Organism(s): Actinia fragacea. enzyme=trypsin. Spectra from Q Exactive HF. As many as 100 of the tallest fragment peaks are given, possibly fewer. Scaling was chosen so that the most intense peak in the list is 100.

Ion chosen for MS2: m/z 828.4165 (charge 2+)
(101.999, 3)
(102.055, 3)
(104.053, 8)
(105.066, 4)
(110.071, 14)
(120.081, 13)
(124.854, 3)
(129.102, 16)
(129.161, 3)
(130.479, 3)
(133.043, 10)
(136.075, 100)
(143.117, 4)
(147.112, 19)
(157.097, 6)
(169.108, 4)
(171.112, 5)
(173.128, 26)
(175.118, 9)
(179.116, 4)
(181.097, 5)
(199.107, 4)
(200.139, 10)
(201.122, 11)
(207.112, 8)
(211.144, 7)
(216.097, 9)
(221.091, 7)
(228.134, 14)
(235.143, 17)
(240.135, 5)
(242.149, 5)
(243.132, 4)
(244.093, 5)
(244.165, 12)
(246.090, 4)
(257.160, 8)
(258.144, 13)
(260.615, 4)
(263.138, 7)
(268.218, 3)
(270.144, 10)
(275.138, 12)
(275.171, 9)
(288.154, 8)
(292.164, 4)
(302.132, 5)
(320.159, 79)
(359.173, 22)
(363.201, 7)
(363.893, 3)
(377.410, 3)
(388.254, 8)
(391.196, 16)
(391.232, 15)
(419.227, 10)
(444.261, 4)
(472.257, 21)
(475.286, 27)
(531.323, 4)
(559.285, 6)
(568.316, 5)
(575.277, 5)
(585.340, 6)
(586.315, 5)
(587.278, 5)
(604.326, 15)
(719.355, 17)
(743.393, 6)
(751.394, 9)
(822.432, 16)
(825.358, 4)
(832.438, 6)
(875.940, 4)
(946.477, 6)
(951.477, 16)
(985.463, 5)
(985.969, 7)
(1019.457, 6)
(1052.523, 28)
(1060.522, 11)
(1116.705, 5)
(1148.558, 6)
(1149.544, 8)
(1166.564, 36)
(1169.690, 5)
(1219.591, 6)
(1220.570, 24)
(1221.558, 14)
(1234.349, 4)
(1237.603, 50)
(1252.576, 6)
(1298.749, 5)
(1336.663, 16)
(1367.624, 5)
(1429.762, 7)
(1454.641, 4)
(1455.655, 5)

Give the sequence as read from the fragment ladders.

Since the precursor at m/z 828.4165 has charge 2+, its neutral mass is 1654.818 Da.

Take water plus a proton (19.018) as the start and read the y series from the C-terminus:
y1 147.112: +128.094 = K
y2 275.171: +128.059 = Q
y3 388.254: +113.083 = L/I
y4 475.286: +87.032 = S
y5 604.326: +129.040 = E
y6 751.394: +147.068 = F
y7 822.432: +71.038 = A
y8 951.477: +129.045 = E
y10 1166.564: +215.087 = a gap that fits N + T, or Q + S (order open)
y11 1237.603: +71.039 = A
y12 1336.663: +99.060 = V
Intact peptide (MH+) less the final y ion: 319.16 = a gap that fits R + Y (order open)

Beginning at a proton (1.007), read the b ions from the N-terminus:
b(n) 157.097: +156.090 = a gap that fits R, or G + V (order open)
b(n) 320.159: +163.062 = Y
b(n) 419.227: +99.068 = V

So far the sequence reads [156.090 Da]YVA[215.087 Da]EAFESLQK, with masses in place of the unread parts. Each L may be isoleucine.

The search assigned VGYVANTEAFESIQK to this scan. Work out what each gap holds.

- VG: calculated 156.090, observed 156.090
- NT: calculated 215.091, observed 215.087
The whole peptide comes to 1654.820 Da, against 1654.818 measured.

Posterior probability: 0.99
Peak assignments:
m/z 136.08: Imm-Y
m/z 320.16: b3
m/z 1237.60: y11
m/z 1166.56: y10
m/z 475.29: y4
m/z 173.13: internal-SI-CO
m/z 1220.57: y11-NH3
m/z 472.26: b5-H2O
m/z 147.11: y1
m/z 235.14: internal-YV-CO
m/z 822.43: y7
m/z 951.48: y8
m/z 129.10: a2
m/z 391.20: internal-GYVA
m/z 1336.66: y12
m/z 391.23: a4
m/z 604.33: y5
m/z 120.08: Imm-F
m/z 258.14: y2-NH3
m/z 201.12: internal-SI
m/z 419.23: b4
m/z 275.17: y2
m/z 216.10: internal-NT
m/z 751.39: y6
m/z 257.16: y2-H2O
m/z 388.25: y3
m/z 1149.54: y10-NH3
m/z 221.09: internal-GY
m/z 263.14: internal-YV
m/z 157.10: b2
m/z 1148.56: y10-H2O
m/z 1219.59: y11-H2O
m/z 587.28: b6-NH3
m/z 171.11: internal-VA
m/z 242.15: internal-IQ
m/z 302.13: internal-TEA
m/z 575.28: y10-NH3^2
m/z 586.32: y5-H2O
m/z 143.12: internal-VA-CO
m/z 292.16: a3
m/z 102.06: Imm-E